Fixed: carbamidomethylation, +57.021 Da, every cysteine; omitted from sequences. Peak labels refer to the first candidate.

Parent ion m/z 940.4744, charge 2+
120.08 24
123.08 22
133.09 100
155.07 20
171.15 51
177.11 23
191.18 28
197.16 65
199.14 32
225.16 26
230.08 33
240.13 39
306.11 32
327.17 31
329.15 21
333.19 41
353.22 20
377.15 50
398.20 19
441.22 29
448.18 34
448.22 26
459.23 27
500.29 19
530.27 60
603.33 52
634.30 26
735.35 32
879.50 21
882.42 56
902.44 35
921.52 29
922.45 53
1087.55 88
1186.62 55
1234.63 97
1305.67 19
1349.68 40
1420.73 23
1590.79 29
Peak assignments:
* 333.19 = y2+
* 448.22 = y3+
* 634.30 = y4+
* 735.35 = y5+
* 882.42 = y6+
* 1234.63 = y10+
* 1305.67 = y11+
* 199.14 = b2+
* 171.15 = a2+
* 240.13 = APA internal
* 329.15 = VND internal
* 353.22 = PAAI internal
* 377.15 = NDF internal
* 448.18 = NDFA internal
* 500.29 = PAAIF internal
* 120.08 = immonium F
Proposed sequence: VVNDFAPAAIFTWDWK [near certain]
Calculated mass: 1878.9305 Da
Precursor mass error: +2.0 ppm
Intensity explained: 39%
Bond coverage: 8 of 15
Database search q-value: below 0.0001
Precursor neutral mass: 1878.934 Da
Order not shown by the fragments: N3-F5, P7-I10, W15-K16

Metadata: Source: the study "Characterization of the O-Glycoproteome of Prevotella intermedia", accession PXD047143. Source organism: Prevotella intermedia ATCC 25611 = DSM 20706. Digest: trypsin. The data come from Orbitrap Fusion Lumos.